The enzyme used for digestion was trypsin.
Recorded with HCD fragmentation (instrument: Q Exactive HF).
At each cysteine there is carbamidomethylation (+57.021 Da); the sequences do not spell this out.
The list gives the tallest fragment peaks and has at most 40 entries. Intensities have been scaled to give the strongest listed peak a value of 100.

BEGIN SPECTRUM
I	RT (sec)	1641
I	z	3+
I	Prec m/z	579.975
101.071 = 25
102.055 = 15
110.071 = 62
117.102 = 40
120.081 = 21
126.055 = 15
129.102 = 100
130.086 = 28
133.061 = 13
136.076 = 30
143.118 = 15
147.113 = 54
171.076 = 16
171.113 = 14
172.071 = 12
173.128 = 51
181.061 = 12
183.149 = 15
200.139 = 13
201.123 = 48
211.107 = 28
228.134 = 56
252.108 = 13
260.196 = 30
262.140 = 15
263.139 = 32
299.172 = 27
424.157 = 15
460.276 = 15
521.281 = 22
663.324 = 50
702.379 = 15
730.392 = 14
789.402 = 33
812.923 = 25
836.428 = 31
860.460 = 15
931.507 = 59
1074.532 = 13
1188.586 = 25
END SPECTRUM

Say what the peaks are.
147.113 = y1, 260.196 = y2, 460.276 = y4, 702.379 = y6, 789.402 = y7, 1074.532 = y10, 1188.586 = y11, 663.324 = y12(2+), 812.923 = y15(2+), 201.123 = b2, 836.428 = b8, 129.102 = y1-H2O, 130.086 = y1-NH3, 931.507 = b9-H2O, 173.128 = a2, 172.071 = int NG, 252.108 = int HN, 424.157 = int HNGD, 101.071 = imm. Q, 102.055 = imm. E, 110.071 = imm. H

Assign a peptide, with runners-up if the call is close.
{"ISLVHNGDISNQAELK": "99%"}